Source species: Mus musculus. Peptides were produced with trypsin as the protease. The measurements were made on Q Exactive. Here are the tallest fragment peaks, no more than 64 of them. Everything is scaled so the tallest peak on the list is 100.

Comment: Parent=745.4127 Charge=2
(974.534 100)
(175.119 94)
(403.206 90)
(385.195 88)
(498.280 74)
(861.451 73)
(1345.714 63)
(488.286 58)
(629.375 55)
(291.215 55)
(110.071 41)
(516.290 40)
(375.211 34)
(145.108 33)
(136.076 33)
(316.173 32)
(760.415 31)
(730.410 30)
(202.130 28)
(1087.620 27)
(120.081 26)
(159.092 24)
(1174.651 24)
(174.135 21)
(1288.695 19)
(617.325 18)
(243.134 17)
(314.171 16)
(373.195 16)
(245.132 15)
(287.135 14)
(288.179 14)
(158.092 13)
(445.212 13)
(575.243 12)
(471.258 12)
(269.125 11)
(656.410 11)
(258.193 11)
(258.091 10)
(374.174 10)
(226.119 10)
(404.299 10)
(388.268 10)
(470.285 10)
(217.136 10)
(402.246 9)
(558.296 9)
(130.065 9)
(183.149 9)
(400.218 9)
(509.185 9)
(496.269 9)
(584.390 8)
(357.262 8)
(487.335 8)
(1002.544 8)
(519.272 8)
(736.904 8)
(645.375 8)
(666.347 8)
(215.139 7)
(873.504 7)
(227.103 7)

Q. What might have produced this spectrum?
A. (+144.10)-GNSIIMLEALER 99%

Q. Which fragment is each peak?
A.
- 145.11: tag ion
- 158.09: y1-NH3
- 174.14: a1
- 175.12: y1
- 202.13: b1
- 215.14: int(LE-CO)
- 217.14: int(IM-CO)
- 243.13: int(LE)
- 245.13: int(IM)
- 287.14: y2-NH3
- 288.18: a2
- 314.17: int(LEA)
- 316.17: b2
- 374.17: int(MLE)
- 375.21: a3
- 385.20: b3-H2O
- 400.22: y3-NH3
- 403.21: b3
- 445.21: int(MLEA)
- 471.26: y4-NH3
- 488.29: y4
- 498.28: b4-H2O
- 516.29: b4
- 617.33: y5
- 629.38: b5
- 730.41: y6
- 736.90: precursor-NH3(2+)
- 760.42: b6
- 861.45: y7
- 873.50: b7
- 974.53: y8
- 1002.54: b8
- 1087.62: y9
- 1174.65: y10
- 1288.70: y11

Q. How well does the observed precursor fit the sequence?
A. Against the calculated m/z of 745.4119, the error is +1.1 ppm.

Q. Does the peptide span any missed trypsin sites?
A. Missed sites: 0.

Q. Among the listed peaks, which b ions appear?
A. b1, b2, b3, b4, b5, b6, b7 and b8.

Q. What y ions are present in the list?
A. y1, y4, y5, y6, y7, y8, y9, y10 and y11.